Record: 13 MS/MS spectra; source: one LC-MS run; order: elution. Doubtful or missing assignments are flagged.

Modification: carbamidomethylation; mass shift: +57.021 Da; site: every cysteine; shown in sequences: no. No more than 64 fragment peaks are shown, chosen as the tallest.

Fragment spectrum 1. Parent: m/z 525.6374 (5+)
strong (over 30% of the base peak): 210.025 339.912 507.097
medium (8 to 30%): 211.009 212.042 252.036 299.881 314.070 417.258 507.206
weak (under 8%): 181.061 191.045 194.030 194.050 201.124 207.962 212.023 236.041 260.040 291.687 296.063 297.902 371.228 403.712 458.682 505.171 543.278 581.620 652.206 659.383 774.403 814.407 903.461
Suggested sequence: not identified

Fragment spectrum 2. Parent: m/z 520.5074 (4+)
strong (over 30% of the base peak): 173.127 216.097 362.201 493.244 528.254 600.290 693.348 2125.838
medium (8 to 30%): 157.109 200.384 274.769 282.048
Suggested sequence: RQWESRPDPYASLMSQK (confidence 0.90)
Monoisotopic mass: 2078.0004 Da; Precursor mass error: +0.1 ppm
What each peak is: 362.201 = y3 | 493.244 = y4 | 693.348 = y6 | 600.290 = b4 | 528.254 = b8^2+ | 216.097 = int. SQ

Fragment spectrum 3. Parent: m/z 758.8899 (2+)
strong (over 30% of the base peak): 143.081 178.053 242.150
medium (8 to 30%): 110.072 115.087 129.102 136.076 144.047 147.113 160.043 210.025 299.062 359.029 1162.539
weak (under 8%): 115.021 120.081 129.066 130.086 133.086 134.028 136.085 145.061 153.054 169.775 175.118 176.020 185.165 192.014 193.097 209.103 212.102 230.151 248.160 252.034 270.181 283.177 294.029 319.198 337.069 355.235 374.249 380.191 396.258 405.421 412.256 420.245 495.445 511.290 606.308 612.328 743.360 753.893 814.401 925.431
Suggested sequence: unidentified

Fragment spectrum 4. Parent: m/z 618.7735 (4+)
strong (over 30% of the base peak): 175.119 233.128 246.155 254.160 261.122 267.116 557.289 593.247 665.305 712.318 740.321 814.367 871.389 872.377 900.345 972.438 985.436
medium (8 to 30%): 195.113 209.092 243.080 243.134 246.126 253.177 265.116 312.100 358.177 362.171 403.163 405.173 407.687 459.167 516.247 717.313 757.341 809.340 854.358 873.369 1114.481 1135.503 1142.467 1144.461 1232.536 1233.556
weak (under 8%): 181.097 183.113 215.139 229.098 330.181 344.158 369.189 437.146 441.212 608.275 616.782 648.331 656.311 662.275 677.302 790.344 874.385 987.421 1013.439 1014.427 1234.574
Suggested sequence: unassigned

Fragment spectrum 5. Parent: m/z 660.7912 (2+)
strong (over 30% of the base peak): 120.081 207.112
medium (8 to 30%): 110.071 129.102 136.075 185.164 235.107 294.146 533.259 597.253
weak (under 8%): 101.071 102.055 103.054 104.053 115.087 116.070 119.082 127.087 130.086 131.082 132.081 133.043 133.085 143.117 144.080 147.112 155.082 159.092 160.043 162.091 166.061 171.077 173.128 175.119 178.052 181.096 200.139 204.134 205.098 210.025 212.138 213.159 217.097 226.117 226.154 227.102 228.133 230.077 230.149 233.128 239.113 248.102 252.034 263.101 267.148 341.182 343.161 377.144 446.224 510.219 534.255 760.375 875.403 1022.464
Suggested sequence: SFFDNISSEM[+15.9949]K (confidence 0.99)
Monoisotopic mass: 1319.5704 Da; Precursor mass error: -1.9 ppm
What each peak is: 147.112 = y1 | 294.146 = y2 | 510.219 = y4 | 597.253 = y5 | 235.107 = b2 | 129.102 = y1-H2O | 130.086 = y1-NH3 | 230.149 = y2-CH4SO | 446.224 = y4-CH4SO | 533.259 = y5-CH4SO | 875.403 = y8-CH4SO | 217.097 = b2-H2O | 207.112 = a2 | 200.139 = int. NI-CO | 228.133 = int. NI | 230.077 = int. DN | 263.101 = int. FD | 343.161 = int. DNI | 377.144 = int. FDN | 102.055 = imm(E) | 104.053 = imm(M) | 120.081 = imm(F)

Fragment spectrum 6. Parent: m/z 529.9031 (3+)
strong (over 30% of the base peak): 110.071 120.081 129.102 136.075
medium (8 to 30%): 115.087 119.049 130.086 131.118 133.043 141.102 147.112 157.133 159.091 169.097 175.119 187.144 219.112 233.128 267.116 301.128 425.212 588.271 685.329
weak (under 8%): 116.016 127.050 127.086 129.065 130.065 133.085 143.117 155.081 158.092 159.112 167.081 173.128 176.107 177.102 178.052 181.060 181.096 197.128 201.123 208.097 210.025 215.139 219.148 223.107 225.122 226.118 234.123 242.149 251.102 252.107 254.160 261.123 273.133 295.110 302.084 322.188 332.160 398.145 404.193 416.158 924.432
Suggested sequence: YMYPAYNPYSYR (confidence 0.90)
Monoisotopic mass: 1586.6864 Da; Precursor mass error: +0.7 ppm
What each peak is: 175.119 = y1 | 425.212 = y3 | 588.271 = y4 | 685.329 = y5 | 295.110 = b2 | 158.092 = y1-NH3 | 267.116 = a2 | 332.160 = int. YPA | 136.075 = imm(Y)

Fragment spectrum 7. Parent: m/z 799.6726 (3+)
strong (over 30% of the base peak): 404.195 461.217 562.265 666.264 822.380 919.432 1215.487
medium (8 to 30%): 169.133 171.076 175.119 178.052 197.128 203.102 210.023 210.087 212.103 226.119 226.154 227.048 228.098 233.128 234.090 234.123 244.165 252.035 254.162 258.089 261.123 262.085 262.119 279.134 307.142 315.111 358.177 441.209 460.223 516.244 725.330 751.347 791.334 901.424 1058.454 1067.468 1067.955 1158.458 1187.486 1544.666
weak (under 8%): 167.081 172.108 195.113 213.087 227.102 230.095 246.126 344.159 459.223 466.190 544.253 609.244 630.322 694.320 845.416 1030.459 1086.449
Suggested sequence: no confident match

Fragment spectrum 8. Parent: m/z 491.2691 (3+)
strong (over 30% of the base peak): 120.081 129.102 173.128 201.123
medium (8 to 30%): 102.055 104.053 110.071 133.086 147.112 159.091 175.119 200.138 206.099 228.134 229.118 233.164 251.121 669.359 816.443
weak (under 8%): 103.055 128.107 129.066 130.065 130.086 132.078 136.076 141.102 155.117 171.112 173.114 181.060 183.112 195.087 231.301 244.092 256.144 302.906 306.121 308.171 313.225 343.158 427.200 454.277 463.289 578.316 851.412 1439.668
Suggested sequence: SLVENLFSQGHIK (confidence 0.90)
Monoisotopic mass: 1470.7831 Da; Precursor mass error: +1.6 ppm; Protein match: Activating signal cointegrator 1 complex subunit 3 (ascc3.L, A0A1L8G9L1)
What each peak is: 147.112 = y1 | 454.277 = y4 | 201.123 = b2 | 129.102 = y1-H2O | 130.086 = y1-NH3 | 183.112 = b2-H2O | 173.128 = a2 | 195.087 = int. GH | 200.138 = int. NL-CO | 228.134 = int. NL | 229.118 = int. VE | 244.092 = int. EN | 308.171 = int. GHI | 343.158 = int. VEN | 102.055 = imm(E) | 110.071 = imm(H) | 120.081 = imm(F)

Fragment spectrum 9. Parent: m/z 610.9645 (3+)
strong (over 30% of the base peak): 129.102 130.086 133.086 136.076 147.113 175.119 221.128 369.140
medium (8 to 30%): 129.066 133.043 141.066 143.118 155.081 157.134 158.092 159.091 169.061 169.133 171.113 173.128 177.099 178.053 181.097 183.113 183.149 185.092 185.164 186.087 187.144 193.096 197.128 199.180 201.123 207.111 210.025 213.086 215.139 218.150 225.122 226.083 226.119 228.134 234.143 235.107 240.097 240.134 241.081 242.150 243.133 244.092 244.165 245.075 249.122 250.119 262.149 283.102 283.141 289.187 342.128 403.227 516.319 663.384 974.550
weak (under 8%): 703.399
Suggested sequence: unidentified

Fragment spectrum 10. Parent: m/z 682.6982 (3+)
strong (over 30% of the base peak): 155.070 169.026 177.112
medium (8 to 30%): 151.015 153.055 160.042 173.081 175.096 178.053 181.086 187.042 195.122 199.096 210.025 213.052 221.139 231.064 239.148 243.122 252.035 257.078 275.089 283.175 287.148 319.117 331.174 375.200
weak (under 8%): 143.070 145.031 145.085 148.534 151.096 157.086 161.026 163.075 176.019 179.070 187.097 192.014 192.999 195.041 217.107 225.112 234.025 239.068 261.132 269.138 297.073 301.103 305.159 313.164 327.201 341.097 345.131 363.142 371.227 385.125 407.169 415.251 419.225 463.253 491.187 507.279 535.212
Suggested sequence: not identified

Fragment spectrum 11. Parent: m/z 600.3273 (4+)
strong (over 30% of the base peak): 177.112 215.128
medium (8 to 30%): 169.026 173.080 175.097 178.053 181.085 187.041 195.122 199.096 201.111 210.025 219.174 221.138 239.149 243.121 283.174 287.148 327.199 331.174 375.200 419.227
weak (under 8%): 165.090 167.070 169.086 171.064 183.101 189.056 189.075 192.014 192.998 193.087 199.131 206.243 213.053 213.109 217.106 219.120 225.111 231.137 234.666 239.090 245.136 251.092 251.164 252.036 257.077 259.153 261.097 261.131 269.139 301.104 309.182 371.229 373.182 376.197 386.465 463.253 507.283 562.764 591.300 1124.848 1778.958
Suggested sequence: no confident match

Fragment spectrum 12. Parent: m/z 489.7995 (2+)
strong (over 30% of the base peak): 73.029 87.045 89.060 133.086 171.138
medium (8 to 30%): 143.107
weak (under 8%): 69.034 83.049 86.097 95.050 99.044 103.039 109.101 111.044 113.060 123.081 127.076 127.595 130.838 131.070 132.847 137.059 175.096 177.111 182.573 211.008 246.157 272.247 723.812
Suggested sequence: no peptide assigned

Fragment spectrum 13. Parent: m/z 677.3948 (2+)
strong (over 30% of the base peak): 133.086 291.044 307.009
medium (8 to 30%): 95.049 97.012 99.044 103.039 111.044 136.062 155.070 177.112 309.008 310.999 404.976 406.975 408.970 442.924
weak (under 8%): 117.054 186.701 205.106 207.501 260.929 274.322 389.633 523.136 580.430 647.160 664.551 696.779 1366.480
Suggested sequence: unidentified

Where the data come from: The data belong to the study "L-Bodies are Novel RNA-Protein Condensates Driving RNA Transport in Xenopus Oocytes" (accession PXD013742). Sample species: Xenopus laevis. The study isolates L-bodies, RNA-protein condensates involved in RNA localization in Xenopus oocytes, and characterizes their proteome. Cross-linked stage II oocyte lysate was separated by size-exclusion chromatography, and void-volume fraction pools were immunoprecipitated with antibodies against an hnRNP protein or Staufen, or with control IgG, for LC-MS/MS. Formaldehyde cross-linked oocyte lysate, Sephacryl S400 size-exclusion, immunoprecipitation of void fractions, tryptic digestion, C18 Sep-Pak desalting; 90 min reversed-phase C18 gradient on Agilent 1200 HPLC with Q Exactive Plus. Sample conditions: material: oocyte lysate, cross-linked, size-exclusion void-volume fractions; time: stage II oocyte. Digestion: trypsin.